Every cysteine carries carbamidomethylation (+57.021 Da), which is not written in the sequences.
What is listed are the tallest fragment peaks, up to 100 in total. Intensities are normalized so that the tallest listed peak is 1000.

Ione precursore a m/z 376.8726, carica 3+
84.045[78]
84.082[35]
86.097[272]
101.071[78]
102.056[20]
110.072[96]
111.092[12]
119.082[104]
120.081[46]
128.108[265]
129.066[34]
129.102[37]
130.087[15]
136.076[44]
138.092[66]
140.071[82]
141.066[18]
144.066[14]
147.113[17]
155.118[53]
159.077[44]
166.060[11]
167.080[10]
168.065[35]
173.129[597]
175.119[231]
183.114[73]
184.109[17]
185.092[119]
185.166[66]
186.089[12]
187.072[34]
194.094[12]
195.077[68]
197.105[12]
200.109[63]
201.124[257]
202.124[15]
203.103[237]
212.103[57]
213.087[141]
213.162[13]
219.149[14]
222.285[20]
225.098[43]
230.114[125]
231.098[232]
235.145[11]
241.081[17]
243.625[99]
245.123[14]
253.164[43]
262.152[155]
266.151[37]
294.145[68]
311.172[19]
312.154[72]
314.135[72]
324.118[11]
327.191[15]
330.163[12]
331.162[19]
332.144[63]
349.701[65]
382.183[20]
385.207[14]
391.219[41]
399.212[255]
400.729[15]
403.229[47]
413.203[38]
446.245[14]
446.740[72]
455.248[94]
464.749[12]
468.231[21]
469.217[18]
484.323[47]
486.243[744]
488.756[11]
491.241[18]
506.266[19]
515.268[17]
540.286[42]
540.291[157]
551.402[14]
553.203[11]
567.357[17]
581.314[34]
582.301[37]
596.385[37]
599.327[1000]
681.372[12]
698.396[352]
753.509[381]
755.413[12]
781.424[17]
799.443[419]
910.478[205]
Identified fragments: y1 175.119; y2 262.152; y3 399.212; y3++ 200.109; y4 486.243; y4++ 243.625; y5 599.327; y6 698.396; y6++ 349.701; y7 799.443; y8++ 464.749; y9++ 515.268; b2 201.124; b3 330.163; y2-NH3 245.123; y3-NH3 382.183; y4-H2O 468.231; y4-NH3 469.217; y5-H2O 581.314; y5-NH3 582.301; y6-NH3 681.372; y7-H2O++ 391.219; y8-H2O 910.478; y9-H2O++ 506.266; b2-H2O 183.114; b3-H2O 312.154; b4-H2O 413.203; a2 173.129; internal VL-CO 185.166; internal SH-CO 197.105; internal TQ(deam)-CO 203.103; internal TQ(deam)-H2O 213.087; internal VL 213.162; internal SH 225.098; internal TQ(deam) 231.098; internal TQ(deam)T-H2O 314.135; internal TQ(deam)T 332.144; immonium L/I 86.097; immonium H 110.072
Leading candidate: VTQ(deam)TVLSHSR (confidence 99%)
Precursor mass error: +2.2 ppm
Share of listed intensity explained: 68%
Cleavages seen: 9 of 9
Protein match: Biotin carboxylase (SMACR_09567, A0A8S8ZG96)
Location: 959-968
Organism: Sordaria macrospora

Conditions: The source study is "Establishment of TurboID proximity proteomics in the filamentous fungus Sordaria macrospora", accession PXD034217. This one is from Sordaria macrospora. Conditions of this sample: material: mycelium; medium: Sordaria Westergaard's medium with 50 nM biotin and 40 mg/L arginine; time: 4 days growth; treatment: biotin boost 10 µM, 30 min; extract: biotin affinity purification (Strep-Tactin). Proteins were proteolysed with trypsin. For these measurements the instrument was Q Exactive HF. Fragments with a clear isotope pattern were recalculated as singly charged ions.